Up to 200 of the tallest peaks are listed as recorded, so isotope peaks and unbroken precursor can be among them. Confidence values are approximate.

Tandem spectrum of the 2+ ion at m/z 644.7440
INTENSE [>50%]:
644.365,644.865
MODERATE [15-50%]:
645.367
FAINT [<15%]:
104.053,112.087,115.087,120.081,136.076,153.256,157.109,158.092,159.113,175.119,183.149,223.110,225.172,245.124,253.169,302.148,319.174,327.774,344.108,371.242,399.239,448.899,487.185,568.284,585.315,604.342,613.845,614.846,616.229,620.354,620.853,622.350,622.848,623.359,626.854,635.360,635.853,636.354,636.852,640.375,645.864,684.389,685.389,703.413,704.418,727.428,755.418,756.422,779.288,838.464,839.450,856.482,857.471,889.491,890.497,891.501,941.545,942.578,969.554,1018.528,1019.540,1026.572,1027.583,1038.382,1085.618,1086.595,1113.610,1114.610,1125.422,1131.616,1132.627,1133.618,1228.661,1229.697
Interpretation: YSMQYEYC[Methylthio]R
Confidence: secure
Intensity explained: 6% | Backbone bonds with an ion: 6 of 8 | Protein's organism: Saccharomyces cerevisiae | Residues whose order the peaks leave open: M3-Q4, Y7-C8
Assigned peaks: 175.119 -> y1, 136.076 -> Y immonium, 158.092 -> y1-NH3, 779.288 -> y5, 157.109 -> y1-H2O, 112.087 -> R-NH3 immonium, 1125.422 -> y8, 223.110 -> a2, 104.053 -> M immonium, 1038.382 -> y7, 616.229 -> y4, 487.185 -> y3

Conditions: The biological material was derived from Saccharomyces cerevisiae. Sample details: material: mitochondria; method: Orbitrap Exploris 480, DDA positive mode. Digestion was done with trypsin.